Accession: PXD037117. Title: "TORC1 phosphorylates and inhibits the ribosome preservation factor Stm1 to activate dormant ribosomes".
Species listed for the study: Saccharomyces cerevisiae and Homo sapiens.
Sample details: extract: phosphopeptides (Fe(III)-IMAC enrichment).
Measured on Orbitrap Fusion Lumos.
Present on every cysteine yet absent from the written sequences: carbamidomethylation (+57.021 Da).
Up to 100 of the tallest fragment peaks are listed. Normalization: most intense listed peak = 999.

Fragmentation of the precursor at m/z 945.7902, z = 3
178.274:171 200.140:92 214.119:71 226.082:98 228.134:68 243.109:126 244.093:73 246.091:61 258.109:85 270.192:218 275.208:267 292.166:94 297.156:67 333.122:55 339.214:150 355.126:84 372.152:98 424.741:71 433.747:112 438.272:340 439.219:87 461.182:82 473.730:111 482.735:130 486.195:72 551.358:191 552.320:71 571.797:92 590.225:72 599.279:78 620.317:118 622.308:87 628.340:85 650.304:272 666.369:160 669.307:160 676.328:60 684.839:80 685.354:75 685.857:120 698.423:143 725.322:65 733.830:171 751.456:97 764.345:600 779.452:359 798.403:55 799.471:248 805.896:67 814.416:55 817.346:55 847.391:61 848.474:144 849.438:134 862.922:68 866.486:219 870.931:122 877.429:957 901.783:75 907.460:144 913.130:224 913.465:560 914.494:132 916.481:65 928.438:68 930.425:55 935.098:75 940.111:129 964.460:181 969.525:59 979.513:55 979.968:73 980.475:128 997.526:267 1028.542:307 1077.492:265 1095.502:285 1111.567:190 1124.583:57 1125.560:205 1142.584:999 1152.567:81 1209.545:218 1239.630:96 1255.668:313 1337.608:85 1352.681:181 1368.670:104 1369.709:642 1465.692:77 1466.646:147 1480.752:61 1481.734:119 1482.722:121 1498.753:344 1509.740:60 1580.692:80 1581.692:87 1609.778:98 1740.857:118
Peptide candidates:
  RLS[Phospho]NVNISMNQENINNDTFLYKK [near certain]
Elemental formula: C118H192N35O42PS; Explained intensity: 88%; Precursor neutral mass: 2834.349 Da; Residues whose order the peaks leave open: R1-L2, S3-V5
Fragment ions: 200.140 int. NI-CO, 214.119 int. NV, 226.082 int. EN-H2O, 228.134 int. NI, 243.109 int. NQ, 244.093 int. EN, 246.091 int. MN, 258.109 int. QE, 270.192 b2, 275.208 y2, 292.166 int. YK, 333.122 int. SMN, 339.214 b3-H3PO4, 372.152 int. NQE, 433.747 b8-H3PO4++, 438.272 y3, 439.219 b7++, 461.182 int. SMNQ, 473.730 b8-H2O++, 482.735 b8++, 486.195 int. NQEN, 551.358 y4, 552.320 b5-H3PO4, 571.797 y9++, 620.317 b11-H3PO4++, 622.308 a5, 628.340 y10++, 650.304 b5, 666.369 b6-H3PO4, 669.307 b11++, 684.839 b12-H3PO4++, 685.354 y11++, 685.857 y11++ isotope, 698.423 y5, 733.830 b12++, 764.345 b6, 779.452 b7-H3PO4, 798.403 b14-H3PO4++, 799.471 y6, 847.391 b14++, 849.438 a7, 866.486 b8-H3PO4, 870.931 y14++, 877.429 b7, 913.130 precursor-H3PO4+++, 913.465 precursor-H3PO4+++ isotope, 914.494 y7, 940.111 precursor-NH3+++, 964.460 b8, 979.968 y16++, 980.475 y16++ isotope, 997.526 b9-H3PO4, 1028.542 y8, 1077.492 b9-H2O, 1095.502 b9, 1111.567 b10-H3PO4, 1124.583 y9-H2O, 1125.560 y9-NH3, 1142.584 y9, 1209.545 b10, 1239.630 b11-H3PO4, 1255.668 y10, 1337.608 b11, 1352.681 y11-NH3, 1368.670 b12-H3PO4, 1369.709 y11, 1466.646 b12, 1480.752 y12-H2O, 1481.734 y12-NH3, 1482.722 b13-H3PO4, 1498.753 y12, 1580.692 b13, 1581.692 b13 isotope, 1609.778 y13-NH3, 1740.857 y14